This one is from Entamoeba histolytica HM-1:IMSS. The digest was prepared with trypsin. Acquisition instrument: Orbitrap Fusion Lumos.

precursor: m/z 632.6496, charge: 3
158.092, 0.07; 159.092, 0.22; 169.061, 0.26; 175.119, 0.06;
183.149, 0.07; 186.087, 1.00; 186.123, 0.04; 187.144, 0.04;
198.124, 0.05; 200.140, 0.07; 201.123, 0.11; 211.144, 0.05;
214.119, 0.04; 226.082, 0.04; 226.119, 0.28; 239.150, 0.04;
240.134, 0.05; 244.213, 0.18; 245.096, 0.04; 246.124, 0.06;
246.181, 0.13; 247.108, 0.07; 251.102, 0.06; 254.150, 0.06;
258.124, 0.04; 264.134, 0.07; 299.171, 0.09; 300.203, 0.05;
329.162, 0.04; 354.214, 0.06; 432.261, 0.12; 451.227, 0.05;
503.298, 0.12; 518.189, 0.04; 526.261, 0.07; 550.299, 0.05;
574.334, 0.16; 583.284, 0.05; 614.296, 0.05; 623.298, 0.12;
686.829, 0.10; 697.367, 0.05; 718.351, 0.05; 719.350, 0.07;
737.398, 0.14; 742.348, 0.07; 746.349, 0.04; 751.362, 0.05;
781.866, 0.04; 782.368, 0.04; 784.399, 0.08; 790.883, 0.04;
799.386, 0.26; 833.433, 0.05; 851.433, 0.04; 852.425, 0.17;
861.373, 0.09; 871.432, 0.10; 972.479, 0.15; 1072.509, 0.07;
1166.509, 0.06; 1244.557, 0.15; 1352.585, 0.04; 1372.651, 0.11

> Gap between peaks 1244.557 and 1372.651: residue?
With a residue mass of 128.095, lysine (K) matches the gap of 128.094.

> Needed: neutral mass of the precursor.
Mass (neutral) 1894.927 Da, computed as (m/z − 1.00728) × 3.

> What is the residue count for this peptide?
17 residues long.

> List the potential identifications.
ANLPQKGDGYDYAAWVK
Certainty: 0.99
Runners-up: none found

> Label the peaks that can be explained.
186.087,b2
226.119,PQ internal
799.386,y14²⁺
169.061,b2-NH3
159.092,imm W
852.425,y7
574.334,y5
1244.557,y11
737.398,y6
246.181,y2
432.261,y3
503.298,y4
1372.651,y12
686.829,y12²⁺
299.171,b3
158.092,a2
183.149,LP-CO internal
1072.509,y9
742.348,y13-NH3²⁺
526.261,PQKGD internal
354.214,PQK internal
198.124,PQ-CO internal
211.144,LP internal
583.284,PQKGDG internal
258.124,AW internal
329.162,AAW internal
186.123,KG internal